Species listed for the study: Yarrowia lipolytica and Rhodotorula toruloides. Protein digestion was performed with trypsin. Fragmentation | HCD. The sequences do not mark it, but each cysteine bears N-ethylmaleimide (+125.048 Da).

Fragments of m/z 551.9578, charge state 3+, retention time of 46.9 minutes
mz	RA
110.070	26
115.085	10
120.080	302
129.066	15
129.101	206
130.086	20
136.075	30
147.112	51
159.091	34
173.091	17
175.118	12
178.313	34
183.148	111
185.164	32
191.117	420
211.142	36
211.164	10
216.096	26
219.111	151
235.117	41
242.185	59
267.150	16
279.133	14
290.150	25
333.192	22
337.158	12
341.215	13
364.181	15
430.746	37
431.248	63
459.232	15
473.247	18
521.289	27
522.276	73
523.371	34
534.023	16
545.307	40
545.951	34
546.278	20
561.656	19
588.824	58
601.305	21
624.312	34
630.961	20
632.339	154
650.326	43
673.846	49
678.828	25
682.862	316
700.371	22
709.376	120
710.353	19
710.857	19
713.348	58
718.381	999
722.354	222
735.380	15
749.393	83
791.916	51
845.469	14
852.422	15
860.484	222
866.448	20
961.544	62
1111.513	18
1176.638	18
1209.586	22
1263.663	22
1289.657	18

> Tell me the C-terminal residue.
Residue: lysine (K).

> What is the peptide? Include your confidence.
AFATSSQVLVERSMK (confidence 0.99)

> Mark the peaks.
120.080 imm F
129.101 y1-H2O
130.086 y1-NH3
147.112 y1
173.091 internal-AT
191.117 a2
216.096 internal-SQ
219.111 b2
290.150 b3
341.215 internal-QVL
521.289 y4
545.307 y9^2
545.951 precursor-H2O^3
546.278 precursor-NH3^3
588.824 y10^2
632.339 y11^2
650.326 y5
673.846 y12-H2O^2
682.862 y12^2
709.376 y13-H2O^2
718.381 y13^2
749.393 y6
791.916 y14^2
961.544 y8
1176.638 y10
1263.663 y11

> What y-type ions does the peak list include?
y1, y4, y5, y6, y8, y9, y10, y11, y12, y13 and y14.

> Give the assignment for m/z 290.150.
The signal at m/z 290.150 is annotated b3: the first 3 residues (AFA), charge 1+.

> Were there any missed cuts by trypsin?
1 in total, after R12.

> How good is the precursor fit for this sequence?
Expected m/z 551.9591; deviation -2.4 ppm.